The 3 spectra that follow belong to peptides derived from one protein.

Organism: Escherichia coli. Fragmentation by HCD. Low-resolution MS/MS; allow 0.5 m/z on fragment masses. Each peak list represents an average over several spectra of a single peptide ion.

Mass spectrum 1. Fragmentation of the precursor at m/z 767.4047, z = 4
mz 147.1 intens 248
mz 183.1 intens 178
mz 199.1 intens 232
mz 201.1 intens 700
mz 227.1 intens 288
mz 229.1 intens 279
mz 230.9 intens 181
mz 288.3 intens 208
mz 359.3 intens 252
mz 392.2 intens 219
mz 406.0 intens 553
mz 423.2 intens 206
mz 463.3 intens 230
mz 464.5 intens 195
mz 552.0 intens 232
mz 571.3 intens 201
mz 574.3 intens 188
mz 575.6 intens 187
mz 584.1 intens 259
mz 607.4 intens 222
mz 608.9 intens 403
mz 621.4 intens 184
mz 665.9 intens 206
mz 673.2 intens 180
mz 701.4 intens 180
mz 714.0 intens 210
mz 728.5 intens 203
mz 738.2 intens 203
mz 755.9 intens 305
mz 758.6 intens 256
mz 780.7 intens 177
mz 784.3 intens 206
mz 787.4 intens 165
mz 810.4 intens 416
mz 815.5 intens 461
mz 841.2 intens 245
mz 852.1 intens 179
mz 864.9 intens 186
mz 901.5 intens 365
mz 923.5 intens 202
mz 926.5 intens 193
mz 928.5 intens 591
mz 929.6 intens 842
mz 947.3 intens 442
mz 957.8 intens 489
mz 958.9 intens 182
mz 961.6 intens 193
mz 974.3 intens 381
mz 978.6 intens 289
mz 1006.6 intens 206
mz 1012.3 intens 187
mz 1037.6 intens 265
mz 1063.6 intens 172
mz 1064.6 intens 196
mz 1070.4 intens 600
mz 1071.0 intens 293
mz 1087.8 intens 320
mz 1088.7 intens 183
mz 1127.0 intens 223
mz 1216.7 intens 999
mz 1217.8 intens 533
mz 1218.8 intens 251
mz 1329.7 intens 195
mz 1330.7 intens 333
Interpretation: DLFSRPVLPEMTDVHLPLNLNIEEFK [0.99]
Ions assigned:
y_1 147.1
y_3 423.2
y_8 1006.6
y_10 1216.7
y_10++ 608.9
y_11 1329.7
y_14++ 841.2
y_18++ 1070.4
y_18+++ 714.0
y_19++ 1127.0
y_24+++ 947.3
b_2 229.1
b_4 463.3
b_7 815.5
b_8 928.5
b_19++ 1087.8
a_2 201.1
b_25+++ or b_17++ 974.3
y_10 isotope 1217.8

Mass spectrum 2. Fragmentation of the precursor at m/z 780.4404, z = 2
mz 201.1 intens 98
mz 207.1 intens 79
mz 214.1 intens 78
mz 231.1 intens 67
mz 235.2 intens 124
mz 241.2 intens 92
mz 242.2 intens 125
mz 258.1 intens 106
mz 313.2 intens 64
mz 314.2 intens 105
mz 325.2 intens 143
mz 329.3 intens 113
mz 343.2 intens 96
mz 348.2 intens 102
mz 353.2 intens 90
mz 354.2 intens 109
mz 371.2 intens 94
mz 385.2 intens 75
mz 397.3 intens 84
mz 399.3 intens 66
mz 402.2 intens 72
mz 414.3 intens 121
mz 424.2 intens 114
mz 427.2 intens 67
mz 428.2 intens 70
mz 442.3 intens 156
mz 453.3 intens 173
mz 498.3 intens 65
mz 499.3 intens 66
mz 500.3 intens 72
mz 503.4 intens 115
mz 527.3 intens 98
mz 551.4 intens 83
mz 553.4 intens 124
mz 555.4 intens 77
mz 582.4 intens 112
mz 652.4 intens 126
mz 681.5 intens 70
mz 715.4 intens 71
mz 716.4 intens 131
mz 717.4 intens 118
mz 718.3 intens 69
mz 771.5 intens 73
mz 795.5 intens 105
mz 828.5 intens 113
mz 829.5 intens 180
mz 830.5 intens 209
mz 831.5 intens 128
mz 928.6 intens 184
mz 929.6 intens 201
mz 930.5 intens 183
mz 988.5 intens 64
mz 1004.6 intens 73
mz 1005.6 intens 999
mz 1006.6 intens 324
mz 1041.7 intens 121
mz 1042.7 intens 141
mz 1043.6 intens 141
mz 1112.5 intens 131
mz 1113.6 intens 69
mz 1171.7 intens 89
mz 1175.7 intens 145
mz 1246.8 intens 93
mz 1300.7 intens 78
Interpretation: LAEAGLPL(+6)NVEVNSK [0.99]
Ions assigned:
y_3 348.2
y_9 1005.6
y_9++ 503.4
y_11 1175.7
y_12 1246.8
b_3 314.2
b_4 385.2
b_5 442.3
b_6 555.4
b_7 652.4
y_9-NH3 988.5
b_5-H2O 424.2
a_5 414.3
a_6 527.3
y_9 isotope 1006.6

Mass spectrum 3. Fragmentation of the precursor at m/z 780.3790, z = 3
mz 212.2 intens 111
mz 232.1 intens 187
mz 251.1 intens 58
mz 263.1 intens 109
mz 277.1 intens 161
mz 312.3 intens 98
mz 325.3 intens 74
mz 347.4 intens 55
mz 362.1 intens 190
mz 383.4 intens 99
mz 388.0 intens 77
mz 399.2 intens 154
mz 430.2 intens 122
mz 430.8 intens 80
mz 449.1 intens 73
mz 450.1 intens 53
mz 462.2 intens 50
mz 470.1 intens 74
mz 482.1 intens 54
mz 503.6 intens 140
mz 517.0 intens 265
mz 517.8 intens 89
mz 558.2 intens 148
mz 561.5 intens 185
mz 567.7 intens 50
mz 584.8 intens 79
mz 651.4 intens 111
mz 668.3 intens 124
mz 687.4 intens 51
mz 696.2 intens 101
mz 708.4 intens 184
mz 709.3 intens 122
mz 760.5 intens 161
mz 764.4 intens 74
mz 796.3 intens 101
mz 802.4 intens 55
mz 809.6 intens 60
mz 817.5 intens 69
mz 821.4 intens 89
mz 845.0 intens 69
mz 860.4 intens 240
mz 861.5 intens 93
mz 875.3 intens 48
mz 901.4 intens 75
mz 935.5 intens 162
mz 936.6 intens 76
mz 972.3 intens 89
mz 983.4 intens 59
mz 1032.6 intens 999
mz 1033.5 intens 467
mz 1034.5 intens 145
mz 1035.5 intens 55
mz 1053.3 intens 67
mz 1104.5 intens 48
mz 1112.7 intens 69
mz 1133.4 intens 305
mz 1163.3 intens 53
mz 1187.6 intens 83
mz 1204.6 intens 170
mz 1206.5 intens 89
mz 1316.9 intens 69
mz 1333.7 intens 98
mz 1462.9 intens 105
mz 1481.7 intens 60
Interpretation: M(ox)DVSPDVVFEATPNLFTLDGR [0.99]
Ions assigned:
y_2 232.1
y_5 561.5
y_6 708.4
y_7 821.4
y_8 935.5
y_9 1032.6
y_9++ 517.0
y_11 1204.6
y_12 1333.7
b_2 263.1
b_3 362.1
b_4 449.1
b_8++ 430.2
b_11 1206.5
y_11-NH3 1187.6
y_8 isotope 936.6
y_9 isotope 1033.5

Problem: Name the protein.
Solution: Translocation and assembly module subunit TamB (tamB, P39321).

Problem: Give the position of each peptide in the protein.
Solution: DLFSRPVLPEMTDVHLPLNLNIEEFK (214-239), LAEAGLPLNVEVNSK (345-359), MDVSPDVVFEATPNLFTLDGR (963-983).

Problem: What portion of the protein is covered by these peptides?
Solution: 62 of 1259 residues, which is 5%.